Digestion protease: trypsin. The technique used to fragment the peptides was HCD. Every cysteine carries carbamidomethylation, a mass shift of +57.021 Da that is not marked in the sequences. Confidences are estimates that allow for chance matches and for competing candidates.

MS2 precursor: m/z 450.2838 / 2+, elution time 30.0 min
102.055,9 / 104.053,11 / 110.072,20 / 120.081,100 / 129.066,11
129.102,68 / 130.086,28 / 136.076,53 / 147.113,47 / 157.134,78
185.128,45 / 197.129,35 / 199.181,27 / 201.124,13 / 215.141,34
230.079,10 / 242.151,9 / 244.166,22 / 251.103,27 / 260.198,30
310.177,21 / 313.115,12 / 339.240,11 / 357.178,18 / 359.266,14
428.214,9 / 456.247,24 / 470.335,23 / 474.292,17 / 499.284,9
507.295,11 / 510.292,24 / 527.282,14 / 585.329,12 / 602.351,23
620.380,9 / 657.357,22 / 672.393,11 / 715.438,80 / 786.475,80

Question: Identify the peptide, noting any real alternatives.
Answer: IALQDVIK
Est. probability: 99%

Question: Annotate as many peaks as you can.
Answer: y1 147.113 | y2 260.198 | y3 359.266 | y4 474.292 | y5 602.351 | y6 715.438 | y7 786.475 | b2 185.128 | y1-H2O 129.102 | y1-NH3 130.086 | y5-NH3 585.329 | a2 157.134 | int. LQ 242.151 | int. LQD 357.178 | int. ALQD 428.214 | int. LQDV 456.247

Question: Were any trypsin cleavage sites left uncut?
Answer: No missed cleavages.

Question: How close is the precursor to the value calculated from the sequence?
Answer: The calculated value is m/z 450.2817, and the resulting error is +4.8 ppm.